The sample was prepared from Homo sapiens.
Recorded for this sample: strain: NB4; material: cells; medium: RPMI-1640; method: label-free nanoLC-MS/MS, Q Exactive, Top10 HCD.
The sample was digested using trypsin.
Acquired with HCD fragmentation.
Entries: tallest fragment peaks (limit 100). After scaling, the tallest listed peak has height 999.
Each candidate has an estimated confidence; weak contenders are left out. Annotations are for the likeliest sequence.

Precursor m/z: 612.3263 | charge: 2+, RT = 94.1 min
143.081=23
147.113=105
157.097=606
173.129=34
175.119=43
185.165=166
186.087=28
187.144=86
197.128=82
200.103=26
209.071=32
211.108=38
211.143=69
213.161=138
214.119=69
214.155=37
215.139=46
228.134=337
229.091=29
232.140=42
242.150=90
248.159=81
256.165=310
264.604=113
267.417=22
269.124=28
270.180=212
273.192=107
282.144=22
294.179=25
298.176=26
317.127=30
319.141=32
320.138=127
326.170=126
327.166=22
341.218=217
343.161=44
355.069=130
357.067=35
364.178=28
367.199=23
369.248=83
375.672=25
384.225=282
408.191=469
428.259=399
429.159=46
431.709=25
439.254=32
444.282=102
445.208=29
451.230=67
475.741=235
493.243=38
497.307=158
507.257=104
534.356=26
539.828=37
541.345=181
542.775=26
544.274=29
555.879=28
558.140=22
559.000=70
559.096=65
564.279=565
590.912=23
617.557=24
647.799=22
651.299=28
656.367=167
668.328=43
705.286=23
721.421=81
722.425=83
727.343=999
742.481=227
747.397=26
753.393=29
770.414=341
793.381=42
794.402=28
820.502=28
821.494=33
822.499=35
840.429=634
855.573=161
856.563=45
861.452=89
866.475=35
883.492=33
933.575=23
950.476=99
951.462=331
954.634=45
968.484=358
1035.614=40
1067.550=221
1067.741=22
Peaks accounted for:
  147.113 y1 +K
  248.159 y2 +T
  408.191 y3 +C(cam)
  507.257 y4 +V
  564.279 y5 +G
  727.343 y6 +Y
  364.178 y6(2+)
  840.429 y7 +L
  968.484 y8 +Q
  1067.550 y9 +V
  157.097 b1 +(carb)-L
  256.165 b2 +V
  384.225 b3 +Q
  497.307 b4 +L
  950.476 y8-H2O
  951.462 y8-NH3
  475.741 y8-H2O(2+)
  367.199 b3-NH3
  214.155 internal-QL-CO
  228.134 internal-VQ
  242.150 internal-QL
  317.127 internal-GVC(cam)
  341.218 internal-VQL
Top hit: (carb)-LVQLYGVC(cam)TK
Confidence in the match: 0.99
Modified residues: carbamylation on the N-terminus and carbamidomethylation on C8
Calculated mass: 1222.6380 Da
Mass error: +0.0 ppm
Bond coverage: 9 of 9
Source protein: Tyrosine-protein kinase BTK (BTK, Q06187)
Location: 457-466
Neutral mass: 1222.638 Da
Stretches of unproven order: none